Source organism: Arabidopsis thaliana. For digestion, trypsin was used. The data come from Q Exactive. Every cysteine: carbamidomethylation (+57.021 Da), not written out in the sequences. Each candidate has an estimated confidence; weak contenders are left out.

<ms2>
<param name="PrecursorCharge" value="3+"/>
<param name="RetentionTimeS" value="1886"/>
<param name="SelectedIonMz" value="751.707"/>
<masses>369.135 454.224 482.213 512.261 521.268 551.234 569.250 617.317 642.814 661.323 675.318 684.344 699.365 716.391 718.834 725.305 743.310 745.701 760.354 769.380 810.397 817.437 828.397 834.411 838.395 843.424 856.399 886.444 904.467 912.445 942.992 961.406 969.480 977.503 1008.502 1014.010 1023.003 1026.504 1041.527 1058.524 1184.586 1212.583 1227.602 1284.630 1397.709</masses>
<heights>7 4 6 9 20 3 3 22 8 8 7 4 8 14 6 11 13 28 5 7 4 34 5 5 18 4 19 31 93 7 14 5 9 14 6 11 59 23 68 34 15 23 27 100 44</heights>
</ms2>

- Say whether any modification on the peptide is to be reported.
  None.

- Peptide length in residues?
  Length: 20 residues.

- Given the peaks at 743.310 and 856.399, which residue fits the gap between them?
  The separation is 113.089, consistent with leucine or isoleucine (L/I) at residue mass 113.084.

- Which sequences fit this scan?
  HACISSSIIGWHSTVGQWAR
Posterior probability: 99%

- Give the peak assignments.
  {"y5": 617.317, "y6 +V": 716.391, "y7 +T": 817.437, "y8 +S": 904.467, "y9 +H": 1041.527, "y9^2": 521.268, "y10 +W": 1227.602, "y11 +G": 1284.630, "y11^2": 642.814, "y12 +I": 1397.709, "y12^2": 699.365, "y16^2": 886.444, "y17^2 +I": 942.992, "y18^2 +C": 1023.003, "y19^2 +A": 1058.524, "b3 +HAC": 369.135, "b4 +I": 482.213, "b5 +S": 569.250, "b7 +SS": 743.310, "b8 +I": 856.399, "b9 +I": 969.480, "b10 +G": 1026.504, "b11 +W": 1212.583, "b12^2 +H": 675.318, "b13^2 +S": 718.834, "b14^2 +T": 769.380, "y9-18^2": 512.261, "y15-17^2": 834.411, "y18-18^2": 1014.010, "b5-18": 551.234, "b7-18": 725.305, "b8-18": 838.395, "b10-18": 1008.502, "b14-18^2": 760.354, "a4": 454.224, "a11": 1184.586, "p-18^3": 745.701}

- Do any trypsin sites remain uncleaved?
  No missed sites.